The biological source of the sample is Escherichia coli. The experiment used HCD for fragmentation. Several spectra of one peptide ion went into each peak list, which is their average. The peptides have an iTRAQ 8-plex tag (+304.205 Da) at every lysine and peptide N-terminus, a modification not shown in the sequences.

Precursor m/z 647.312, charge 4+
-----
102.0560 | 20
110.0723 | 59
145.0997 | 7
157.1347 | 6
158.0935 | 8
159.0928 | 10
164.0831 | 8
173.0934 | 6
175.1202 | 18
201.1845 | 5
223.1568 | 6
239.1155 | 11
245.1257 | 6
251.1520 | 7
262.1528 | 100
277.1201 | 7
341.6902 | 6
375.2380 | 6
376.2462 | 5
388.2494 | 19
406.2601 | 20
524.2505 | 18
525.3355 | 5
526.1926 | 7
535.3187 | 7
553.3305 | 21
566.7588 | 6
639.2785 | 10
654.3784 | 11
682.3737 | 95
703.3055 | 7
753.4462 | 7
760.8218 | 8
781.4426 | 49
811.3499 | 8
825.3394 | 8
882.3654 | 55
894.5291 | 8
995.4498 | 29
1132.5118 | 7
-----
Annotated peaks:
175.12: y1
262.15: y2
524.25: y4
639.28: y5
825.34: y7
882.37: y8
995.45: y9
1132.51: y10
566.76: y10++
703.31: y13++
760.82: y14++
811.35: y15++
406.26: b1
553.33: b2
682.37: b3
781.44: b4
894.53: b5
158.09: y1-NH3
245.13: y2-NH3
535.32: b2-H2O
525.34: a2
654.38: a3
753.45: a4
145.10: internal AT-CO
173.09: internal AT
223.16: internal HL-CO
239.12: internal TH
251.15: internal HL
277.12: internal FE
102.06: Imm-E
110.07: Imm-H
Best candidate: TFEVLATN[Deamidated]GDTHLGGEDFDSR 99%
Calculated monoisotopic mass: 2585.2188 Da | Intensity explained: 90% | Bonds covered: 16 of 20 | Species: Escherichia coli